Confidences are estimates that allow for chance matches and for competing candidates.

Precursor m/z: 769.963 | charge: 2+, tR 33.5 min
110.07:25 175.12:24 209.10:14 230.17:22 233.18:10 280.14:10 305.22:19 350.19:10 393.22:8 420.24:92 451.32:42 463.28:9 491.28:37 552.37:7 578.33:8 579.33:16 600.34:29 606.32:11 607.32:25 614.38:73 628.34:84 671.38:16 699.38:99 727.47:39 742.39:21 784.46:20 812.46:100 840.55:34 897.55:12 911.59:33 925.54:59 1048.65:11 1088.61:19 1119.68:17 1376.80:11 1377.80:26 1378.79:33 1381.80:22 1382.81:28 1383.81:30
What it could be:
1. (tmtpro)-DAHALIYK(tmtpro) - firm
Modifications: a TMTpro tag on the N-terminus and a TMTpro tag on K8
Elemental formula: C59[13C]14H117N13[15N]4O18
Matched intensity: 76%
Bond coverage: 7 of 7
Species: Homo sapiens
Measured neutral mass: 1537.911 Da
Order taken from the database: none
Peak identities:
110.07 25 imm H
175.12 24 n/a
209.10 14 internal-AH
230.17 22 n/a
233.18 10 n/a
280.14 10 internal-AHA
305.22 19 cleaved tag
350.19 10 b4²⁺
393.22 8 internal-AHAL
420.24 92 b1
451.32 42 y1
463.28 9 a2
491.28 37 b2
552.37 7 n/a
578.33 8 n/a
579.33 16 n/a
600.34 29 a3
606.32 11 n/a
607.32 25 n/a
614.38 73 y2
628.34 84 b3
671.38 16 a4
699.38 99 b4
727.47 39 y3
742.39 21 n/a
784.46 20 a5
812.46 100 b5
840.55 34 y4
897.55 12 a6
911.59 33 y5
925.54 59 b6
1048.65 11 y6
1088.61 19 b7
1119.68 17 y7
1376.80 11 n/a
1377.80 26 n/a
1378.79 33 n/a
1381.80 22 n/a
1382.81 28 n/a
1383.81 30 n/a

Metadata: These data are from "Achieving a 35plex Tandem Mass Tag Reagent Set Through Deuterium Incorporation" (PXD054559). Sample organism: Homo sapiens. The sample: material: cells. Proteins were proteolysed with trypsin. Ion dissociation was performed by HCD.